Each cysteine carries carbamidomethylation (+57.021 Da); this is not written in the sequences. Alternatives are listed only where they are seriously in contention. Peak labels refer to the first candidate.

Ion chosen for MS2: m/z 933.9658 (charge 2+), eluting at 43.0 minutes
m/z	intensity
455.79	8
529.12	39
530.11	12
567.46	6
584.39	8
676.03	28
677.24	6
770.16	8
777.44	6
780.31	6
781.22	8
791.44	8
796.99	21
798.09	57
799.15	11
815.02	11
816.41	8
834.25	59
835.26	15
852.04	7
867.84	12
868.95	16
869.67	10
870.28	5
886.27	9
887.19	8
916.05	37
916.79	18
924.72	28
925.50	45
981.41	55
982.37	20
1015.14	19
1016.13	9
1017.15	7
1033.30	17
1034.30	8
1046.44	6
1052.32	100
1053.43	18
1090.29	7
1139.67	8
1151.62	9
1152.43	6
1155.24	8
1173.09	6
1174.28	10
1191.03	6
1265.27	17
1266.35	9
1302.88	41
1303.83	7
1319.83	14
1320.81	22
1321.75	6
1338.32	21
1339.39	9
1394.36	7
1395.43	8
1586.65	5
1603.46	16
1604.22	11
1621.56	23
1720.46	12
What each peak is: 529.12 [y5+], 676.03 [y6+ +F], 777.44 [y7+ +T], 834.25 [y8+ +G], 981.41 [y9+ +F], 1052.32 [y10+ +A], 1151.62 [y11+ +V], 1265.27 [y12+ +N], 1394.36 [y13+ +E], 869.67 [y16++ +GTW], 815.02 [b7+], 886.27 [b8+ +A], 1033.30 [b9+ +F], 1090.29 [b10+ +G], 1338.32 [b12+ +TF], 1621.56 [b15+ +PAD], 1720.46 [b16+ +V], 798.09 [b7-NH3+], 1174.28 [b11-NH3+], 1603.46 [b15-H2O+], 924.72 [prec-H2O++], 530.11 [y5+ 13C], 799.15 [b7-NH3+ 13C], 835.26 [y8+ 13C], 982.37 [y9+ 13C], 1053.43 [y10+ 13C], 1152.43 [y11+ 13C], 1266.35 [y12+ 13C], 1339.39 [b12+ 13C], 1395.43 [y13+ 13C]
Ranking:
* QGTWENVAFGTFPADVK (prob. 0.99)
Calculated monoisotopic mass: 1865.8948 Da | Protein: Methionine--tRNA ligase (metG, A0A2T5IPC9) | Position in protein: 495-511 | Organism: Trichococcus patagoniensis | Residues the ladder does not order: G2-W4, P13-D15

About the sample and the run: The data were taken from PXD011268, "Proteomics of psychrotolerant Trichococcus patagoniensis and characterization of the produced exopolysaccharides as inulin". Species of origin: Trichococcus patagoniensis. Conditions of this sample: strain: DSM 18806T; material: cells; treatment: growth at 0 °C; extract: French press lysate, in-gel tryptic digest; fraction: gel slice b. The digest was prepared with trypsin. For these measurements the instrument was LTQ Orbitrap and fragmentation was done by CID. Fragment tolerance: 0.5 m/z.